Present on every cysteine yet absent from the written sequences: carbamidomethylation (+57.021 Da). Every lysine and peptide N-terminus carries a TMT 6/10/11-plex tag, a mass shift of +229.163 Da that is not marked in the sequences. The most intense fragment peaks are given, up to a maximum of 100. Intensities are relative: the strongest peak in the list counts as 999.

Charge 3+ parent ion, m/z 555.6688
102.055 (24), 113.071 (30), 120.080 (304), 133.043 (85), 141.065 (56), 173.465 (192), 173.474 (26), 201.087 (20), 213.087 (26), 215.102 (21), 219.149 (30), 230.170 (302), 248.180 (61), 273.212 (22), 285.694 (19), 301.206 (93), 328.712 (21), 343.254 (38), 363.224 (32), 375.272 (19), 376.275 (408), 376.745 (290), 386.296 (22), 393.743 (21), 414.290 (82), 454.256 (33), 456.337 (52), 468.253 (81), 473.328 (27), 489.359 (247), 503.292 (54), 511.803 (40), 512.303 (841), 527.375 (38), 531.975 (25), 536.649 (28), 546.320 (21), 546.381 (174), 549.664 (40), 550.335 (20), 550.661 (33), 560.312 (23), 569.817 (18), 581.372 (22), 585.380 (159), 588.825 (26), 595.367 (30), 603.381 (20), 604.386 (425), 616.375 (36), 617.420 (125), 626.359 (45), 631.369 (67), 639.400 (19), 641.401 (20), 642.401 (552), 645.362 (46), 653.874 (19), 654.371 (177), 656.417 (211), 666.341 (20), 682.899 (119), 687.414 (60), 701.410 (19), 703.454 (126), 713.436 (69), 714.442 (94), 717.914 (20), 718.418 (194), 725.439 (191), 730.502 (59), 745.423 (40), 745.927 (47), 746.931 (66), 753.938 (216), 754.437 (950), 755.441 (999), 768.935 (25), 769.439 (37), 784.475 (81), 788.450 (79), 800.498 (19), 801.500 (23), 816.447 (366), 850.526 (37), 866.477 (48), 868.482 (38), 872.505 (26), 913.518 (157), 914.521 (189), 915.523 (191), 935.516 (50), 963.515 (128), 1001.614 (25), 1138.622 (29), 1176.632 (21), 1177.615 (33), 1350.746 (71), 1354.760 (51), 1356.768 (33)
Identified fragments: 512.303 = y8^2, 642.401 = b4, 376.275 = y1, 230.170 = whole tag, 489.359 = y2, 546.381 = y3, 617.420 = y4, 682.899 = y11^2, 301.206 = b1, 414.290 = b2, 784.475 = b6, 713.436 = b5, 730.502 = y5, 626.359 = y10^2, 549.664 = precursor-H2O^3, 527.375 = b3, 1138.622 = y9, 273.212 = a1, 386.296 = a2, 1176.632 = b10, 569.817 = y9^2
Plausible peptides: {"ALIDAAEIAGLK plus a sodium ion in place of a proton (+21.982 Da), site not determined": "90%"}
Source protein: Uncharacterized protein (CTHT_0029880, G0S8H3)
Residues: 154-165
Protein's organism: Chaetomium thermophilum

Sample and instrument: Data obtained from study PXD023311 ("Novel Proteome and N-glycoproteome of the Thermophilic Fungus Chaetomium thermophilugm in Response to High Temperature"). Organism: Thermochaetoides thermophila. Sample details: strain: CGMCC 3.17990; material: mycelium; medium: CCM medium; time: 3 days growth; temperature: 30, 50 and 55 °C mixed in one TMT set; fraction: 9. Proteolytic enzyme: trypsin. Fragmentation by HCD; spectra measured on Q Exactive Plus.